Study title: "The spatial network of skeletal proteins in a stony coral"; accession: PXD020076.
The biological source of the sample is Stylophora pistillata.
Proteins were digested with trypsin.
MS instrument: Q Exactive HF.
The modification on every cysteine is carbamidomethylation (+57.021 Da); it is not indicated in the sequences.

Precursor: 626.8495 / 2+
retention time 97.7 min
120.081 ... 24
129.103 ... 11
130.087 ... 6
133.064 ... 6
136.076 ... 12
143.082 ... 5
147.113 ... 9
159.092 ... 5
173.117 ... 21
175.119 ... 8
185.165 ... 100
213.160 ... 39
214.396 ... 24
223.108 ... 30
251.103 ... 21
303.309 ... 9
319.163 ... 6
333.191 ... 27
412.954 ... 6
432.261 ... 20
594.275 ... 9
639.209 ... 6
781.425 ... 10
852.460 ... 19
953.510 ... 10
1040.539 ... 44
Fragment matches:
* 147.113 = y1
* 333.191 = y2
* 432.261 = y3
* 781.425 = y6
* 852.460 = y7
* 953.510 = y8
* 1040.539 = y9
* 213.160 = b2
* 129.103 = y1-18
* 130.087 = y1-17
* 185.165 = a2
* 223.108 = int(SY-28)
* 251.103 = int(SY)
* 136.076 = imm. Y
* 159.092 = imm. W
ID: VLSTASYVVWK
Reliability: 0.99
Elemental formula: C60H93N13O16
Precursor mass error: -1.5 ppm
Bonds covered: 7 of 10
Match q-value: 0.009
Source protein: Multiple epidermal growth factor-like domains protein 10 (megf10, A0A2B4RJ36)
Taxon: Stylophora pistillata
Order taken from the database: V1-L2, S6-V8